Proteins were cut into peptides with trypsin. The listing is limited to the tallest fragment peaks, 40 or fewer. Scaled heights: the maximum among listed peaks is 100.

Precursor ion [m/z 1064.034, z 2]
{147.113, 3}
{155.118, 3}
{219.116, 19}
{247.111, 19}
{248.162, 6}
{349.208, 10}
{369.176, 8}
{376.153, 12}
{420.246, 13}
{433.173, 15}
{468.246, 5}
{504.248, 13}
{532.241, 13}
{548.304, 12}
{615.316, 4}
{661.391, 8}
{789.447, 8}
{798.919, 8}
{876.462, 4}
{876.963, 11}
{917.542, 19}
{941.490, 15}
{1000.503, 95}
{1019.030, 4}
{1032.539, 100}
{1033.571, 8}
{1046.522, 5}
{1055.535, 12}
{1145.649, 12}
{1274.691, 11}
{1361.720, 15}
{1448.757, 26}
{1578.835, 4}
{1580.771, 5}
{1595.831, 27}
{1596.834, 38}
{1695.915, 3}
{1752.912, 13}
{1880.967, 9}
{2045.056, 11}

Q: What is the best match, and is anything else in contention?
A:
1. M(ox)VEGVFSSEIDKQIQATTK, 99%

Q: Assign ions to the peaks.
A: 147.11 y1, 219.12 a2, 247.11 b2, 248.16 y2, 349.21 y3, 369.18 b4-CH4SO, 376.15 b3, 420.25 y4, 433.17 b4, 468.25 b5-CH4SO, 504.25 a5, 532.24 b5, 548.30 y5, 615.32 b6-CH4SO, 661.39 y6, 789.45 y7, 876.46 y16²⁺, 917.54 y8, 1145.65 y10, 1274.69 y11, 1361.72 y12, 1448.76 y13, 1595.83 y14, 1596.83 y14 M+1, 1880.97 y17

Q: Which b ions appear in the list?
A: b2, b3, b4 and b5.

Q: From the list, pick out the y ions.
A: y1, y2, y3, y4, y5, y6, y7, y8, y10, y11, y12, y13, y14, y16 and y17.

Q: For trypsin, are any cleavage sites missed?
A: 1, namely after K12.